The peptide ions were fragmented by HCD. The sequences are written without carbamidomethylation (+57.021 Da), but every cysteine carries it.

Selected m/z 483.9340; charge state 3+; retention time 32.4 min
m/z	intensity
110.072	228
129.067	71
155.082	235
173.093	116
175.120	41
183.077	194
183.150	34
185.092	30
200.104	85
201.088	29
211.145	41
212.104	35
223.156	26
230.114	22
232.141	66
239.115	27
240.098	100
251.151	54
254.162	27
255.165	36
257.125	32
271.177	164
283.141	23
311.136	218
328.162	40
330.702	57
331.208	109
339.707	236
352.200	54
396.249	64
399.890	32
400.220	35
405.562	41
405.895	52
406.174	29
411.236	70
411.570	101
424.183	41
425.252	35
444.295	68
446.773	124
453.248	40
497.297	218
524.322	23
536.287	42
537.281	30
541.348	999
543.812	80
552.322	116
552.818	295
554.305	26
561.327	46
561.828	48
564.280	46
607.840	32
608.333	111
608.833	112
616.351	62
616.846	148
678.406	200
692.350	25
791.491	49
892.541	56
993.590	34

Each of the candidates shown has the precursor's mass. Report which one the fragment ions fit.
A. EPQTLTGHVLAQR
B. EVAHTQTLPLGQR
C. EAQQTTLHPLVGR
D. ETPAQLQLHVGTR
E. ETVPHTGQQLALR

Candidate C. How many b and y ions does each candidate match? 1 for A, 1 for B, 16 for C, 2 for D and 2 for E.

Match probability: 99%
Fragment matches: 541.348 is y5 | 552.818 is y10-NH3^2 | 339.707 is y6^2 | 110.072 is imm. H | 497.297 is y9^2 | 311.136 is b3-H2O | 678.406 is y6 | 183.077 is b2-H2O | 271.177 is y5^2 | 616.846 is y11-NH3^2 | 446.773 is y8^2 | 173.093 is a2 | 552.322 is y10-H2O^2 | 331.208 is y3 | 200.104 is internal AQ | 444.295 is y4 | 232.141 is y2 | 396.249 is y7^2 | 616.351 is y11-H2O^2 | 892.541 is y8 | 251.151 is internal LH | 352.200 is internal TLH | 791.491 is y7 | 561.828 is y10^2 M+1 | 561.327 is y10^2 | 175.120 is y1 | 211.145 is internal PL | 453.248 is internal TTLH | 328.162 is internal AQQ | 212.104 is internal QT-H2O | 993.590 is y9 | 183.150 is internal PL-CO | 257.125 is internal QQ | 201.088 is b2 | 223.156 is internal LH-CO | 524.322 is y5-NH3 | 230.114 is internal QT